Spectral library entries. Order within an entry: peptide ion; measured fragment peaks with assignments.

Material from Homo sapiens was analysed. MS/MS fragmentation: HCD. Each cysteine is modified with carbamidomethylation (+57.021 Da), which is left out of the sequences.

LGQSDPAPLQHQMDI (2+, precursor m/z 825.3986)
> (120.081,7.6)
> (129.102,16.1)
> (136.076,7.3)
> (141.102,5.1) internal-PA-CO
> (147.113,5.4)
> (169.061,4.9)
> (169.098,9.8) internal-PA
> (171.076,5.2)
> (171.113,11.8) b2
> (175.119,7.3)
> (185.165,4.9)
> (186.087,14.9) internal-GQ
> (188.139,8.7)
> (199.071,4.7)
> (201.123,6.4)
> (210.025,11.4)
> (216.098,8.2) internal-QS
> (242.114,6.9)
> (266.125,7.4) internal-QH
> (270.108,4.7)
> (271.176,5.6) a3
> (288.203,4.8)
> (299.172,26.5) b3
> (313.114,9.6) internal-QSD-H2O
> (331.124,9.5) internal-QSD
> (360.192,5.4)
> (370.136,5.9)
> (371.120,5.3)
> (386.202,4.7) b4
> (388.145,11.6) internal-GQSD
> (483.219,17.3) b5-H2O
> (484.201,7.8) b5-NH3
> (501.230,26.1) b5
> (575.289,6.5) y10 2+
> (604.319,13.1) internal-PLQHQ
> (643.285,28.4) y5
> (644.366,8.9)
> (669.321,20.6) b7
> (735.361,9.5) internal-PLQHQM
> (753.337,7.3) y6-H2O
> (754.321,8.4) y6-NH3
> (772.412,16.4)
> (813.428,4.7)
> (816.398,6.3) prec-H2O 2+
> (850.385,18.8)
> (851.400,5.6)
> (902.453,5.1)
> (903.456,12.6)
> (963.479,6.7) y8-H2O
> (964.465,7.8) y8-NH3
> (981.480,76.7) y8
> (1018.475,23.1)
> (1036.495,5.6)
> (1048.539,5.5)
> (1049.535,10.8)
> (1050.538,11.4)
> (1052.511,13.3) y9
> (1132.552,6.0) y10-NH3
> (1133.533,5.5)
> (1149.572,100.0) y10
> (1235.639,4.9)
> (1264.595,11.4) y11
> (1289.654,8.1)
> (1351.633,16.9) y12
Confidence: 99%

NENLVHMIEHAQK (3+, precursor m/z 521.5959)
> (110.072,82.2) H immonium
> (129.102,43.1) y1-H2O
> (130.086,23.3) y1-NH3
> (147.113,27.7) y1
> (157.061,18.2)
> (171.076,11.8)
> (181.061,22.8)
> (185.056,14.0)
> (193.109,13.4)
> (199.072,26.5)
> (200.139,26.2) internal-NL-CO
> (209.056,15.4)
> (209.103,15.2) internal-HA
> (216.098,43.6) a2
> (220.108,11.6)
> (226.082,49.4) b2-H2O
> (227.066,34.4) b2-NH3
> (228.134,23.0) internal-NL
> (237.135,32.0) internal-VH
> (239.150,12.2)
> (240.134,11.5)
> (244.093,42.6) b2
> (254.077,10.8)
> (257.161,21.2) y2-H2O
> (258.144,29.9) y2-NH3
> (269.107,29.1) internal-HM
> (275.171,20.7) y2
> (299.062,20.1)
> (301.059,22.6)
> (324.082,15.8)
> (327.203,15.3) internal-NLV
> (339.167,24.1)
> (346.208,41.1) y3
> (358.137,11.2) b3
> (367.161,22.7)
> (368.175,12.0) internal-VHM
> (424.197,10.9)
> (483.269,52.1) y4
> (488.246,14.1) y8-H2O 2+
> (496.242,30.9)
> (497.250,100.0) y8 2+
> (511.234,25.0) internal-HMIE
> (546.785,29.5) y9 2+
> (579.286,15.5)
> (582.270,16.2)
> (594.297,16.6) y5-H2O
> (603.301,16.7)
> (603.830,11.1)
> (612.310,44.0) y5
> (648.291,13.9)
> (651.832,11.2) y11-NH3 2+
> (660.347,25.9) y11 2+
> (708.376,13.0)
> (710.330,13.5)
> (719.330,22.4)
> (725.394,71.3) y6
> (729.862,34.2)
> (838.424,11.2) y7-H2O
> (847.396,18.2)
> (856.434,84.1) y7
> (976.464,16.1) y8-NH3
> (993.494,64.6) y8
> (1092.560,11.4) y9
> (1102.545,10.9)
Confidence: 99%